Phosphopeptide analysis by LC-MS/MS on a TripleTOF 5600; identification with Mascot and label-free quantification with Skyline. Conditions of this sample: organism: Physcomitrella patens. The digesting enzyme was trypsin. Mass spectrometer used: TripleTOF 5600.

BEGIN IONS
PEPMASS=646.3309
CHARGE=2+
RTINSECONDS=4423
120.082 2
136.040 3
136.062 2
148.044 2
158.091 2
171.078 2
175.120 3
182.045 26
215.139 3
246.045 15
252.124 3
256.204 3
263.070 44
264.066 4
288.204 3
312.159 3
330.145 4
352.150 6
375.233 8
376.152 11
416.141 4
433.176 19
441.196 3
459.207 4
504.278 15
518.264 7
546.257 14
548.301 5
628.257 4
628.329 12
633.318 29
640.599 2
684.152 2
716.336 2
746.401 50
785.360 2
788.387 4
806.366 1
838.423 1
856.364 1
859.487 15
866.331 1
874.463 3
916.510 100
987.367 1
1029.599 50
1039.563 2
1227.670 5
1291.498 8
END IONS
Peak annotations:
175.120  y1 +R
288.204  y2 +I
375.233  y3 +S
504.278  y4 +E
633.318  y5 +E
746.401  y6 +L
859.487  y7 +I
916.510  y8 +G
1029.599  y9 +I
263.070  b2 +DM(+15.99)
376.152  b3 +I
433.176  b4 +G
546.257  b5 +I
788.387  b7 +LE
158.091  y1-NH3
518.264  a5
459.207  internal LEES
Best match: DM(+15.99)IGILEESIR, probability 0.99
Molecular formula: C54H94N14O20S
Cleavages seen: 9 of 10
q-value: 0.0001
Neutral mass: 1290.647 Da
Stretches of unproven order: D1-M2